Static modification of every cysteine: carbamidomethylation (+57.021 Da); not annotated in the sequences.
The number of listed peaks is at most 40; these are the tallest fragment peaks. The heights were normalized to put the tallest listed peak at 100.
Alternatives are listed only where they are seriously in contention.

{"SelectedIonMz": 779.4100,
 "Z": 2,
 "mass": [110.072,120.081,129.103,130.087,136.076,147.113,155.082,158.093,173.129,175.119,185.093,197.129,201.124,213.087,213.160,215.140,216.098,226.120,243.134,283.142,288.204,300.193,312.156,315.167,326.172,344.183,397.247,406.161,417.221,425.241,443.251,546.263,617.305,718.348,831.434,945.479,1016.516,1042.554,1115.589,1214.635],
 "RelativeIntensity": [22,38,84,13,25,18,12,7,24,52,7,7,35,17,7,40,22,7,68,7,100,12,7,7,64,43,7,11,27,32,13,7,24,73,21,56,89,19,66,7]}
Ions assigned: 175.119 [y1 +R], 417.221 [y3 +NQ], 546.263 [y4 +E], 617.305 [y5 +A], 718.348 [y6 +T], 831.434 [y7 +I], 945.479 [y8 +N], 1016.516 [y9 +A], 1115.589 [y10 +V], 243.134 [b2 +LE], 344.183 [b3 +T], 443.251 [b4 +V], 158.093 [y1-NH3], 326.172 [b3-H2O], 425.241 [b4-H2O], 215.140 [a2], 173.129 [internal TV-CO], 201.124 [internal TV], 300.193 [internal TVV]
Best match: LETVVANITAENQR - 0.90
Chemical formula: C65H112N20O24
Theoretical neutral mass: 1556.8158 Da
Mass error: -6.7 ppm
Explained intensity: 63%
Bonds covered: 11 of 13
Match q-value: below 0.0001
Protein: Cyclin-D1-binding protein 1-like N-terminal domain-containing protein (NCU05605, Q7S6W0)
Position in protein: 38-51
Protein's organism: Neurospora crassa
Precursor neutral mass: 1556.805 Da
Residues whose order the peaks leave open: L1-E2, N12-Q13

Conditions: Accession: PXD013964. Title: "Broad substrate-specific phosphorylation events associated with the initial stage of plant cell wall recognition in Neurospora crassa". Sample organism: Neurospora crassa. Experimental condition: strain: FGSC 2489; genotype: wild type; medium: Vogel's salts, pre-grown on 2% sucrose; treatment: cellobiose; dose: 0.5%; time: 2 minute. The digest was prepared with trypsin. The data come from Q Exactive.